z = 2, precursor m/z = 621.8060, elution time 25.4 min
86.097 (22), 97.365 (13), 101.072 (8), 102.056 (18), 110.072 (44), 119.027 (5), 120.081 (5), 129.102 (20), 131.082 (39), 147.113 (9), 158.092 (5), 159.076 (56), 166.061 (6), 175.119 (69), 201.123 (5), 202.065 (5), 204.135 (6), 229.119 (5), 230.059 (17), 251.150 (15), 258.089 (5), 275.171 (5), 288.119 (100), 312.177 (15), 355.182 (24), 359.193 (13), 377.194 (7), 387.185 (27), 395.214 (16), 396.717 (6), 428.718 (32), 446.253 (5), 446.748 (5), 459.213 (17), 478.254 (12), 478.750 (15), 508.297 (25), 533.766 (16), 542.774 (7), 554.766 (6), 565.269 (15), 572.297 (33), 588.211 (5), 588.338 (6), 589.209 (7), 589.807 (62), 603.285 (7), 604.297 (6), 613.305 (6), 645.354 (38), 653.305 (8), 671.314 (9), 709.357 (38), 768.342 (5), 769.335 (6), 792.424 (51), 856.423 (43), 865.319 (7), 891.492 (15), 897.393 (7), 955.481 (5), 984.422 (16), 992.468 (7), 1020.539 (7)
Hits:
- SAEVFHLM(+15.99)HR: 99%
Formula: C54H83N17O15S; Error: -0.1 ppm; Matched intensity: 79%; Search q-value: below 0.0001; Protein match: Dihydrolipoyl dehydrogenase (Pden_0611, A1AZM9); Position in protein: 56-65; Protein's organism: Paracoccus denitrificans; Neutral mass: 1241.597 Da
Peak labels:
| m/z | ion |
|---|---|
| 175.12 | y1 |
| 312.18 | y2 |
| 459.21 | y3 |
| 572.30 | y4 |
| 709.36 | y5 |
| 355.18 | y5(2+) |
| 856.42 | y6 |
| 428.72 | y6(2+) |
| 478.25 | y7(2+) |
| 542.77 | y8(2+) |
| 159.08 | b2 |
| 288.12 | b3 |
| 387.19 | b4 |
| 671.31 | b6 |
| 158.09 | y1-17 |
| 395.21 | y3-64 |
| 508.30 | y4-64 |
| 645.35 | y5-64 |
| 792.42 | y6-64 |
| 396.72 | y6-64(2+) |
| 891.49 | y7-64 |
| 446.25 | y7-64(2+) |
| 1020.54 | y8-64 |
| 533.77 | y8-18(2+) |
| 653.31 | b6-18 |
| 131.08 | a2 |
| 359.19 | a4 |
| 589.81 | precursor-64(2+) |
| 201.12 | int EV-28 |
| 229.12 | int EV |
| 251.15 | int HL |
| 86.10 | imm(L/I) |
| 102.06 | imm(E) |
| 110.07 | imm(H) |
| 120.08 | imm(F) |

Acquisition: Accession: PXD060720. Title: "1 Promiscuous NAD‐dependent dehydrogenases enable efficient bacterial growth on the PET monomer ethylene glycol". The sample is from Paracoccus denitrificans SD1. Sample conditions: material: cells. The peptides come from proteins digested with trypsin. Spectra were recorded on Orbitrap Exploris 480 using HCD fragmentation.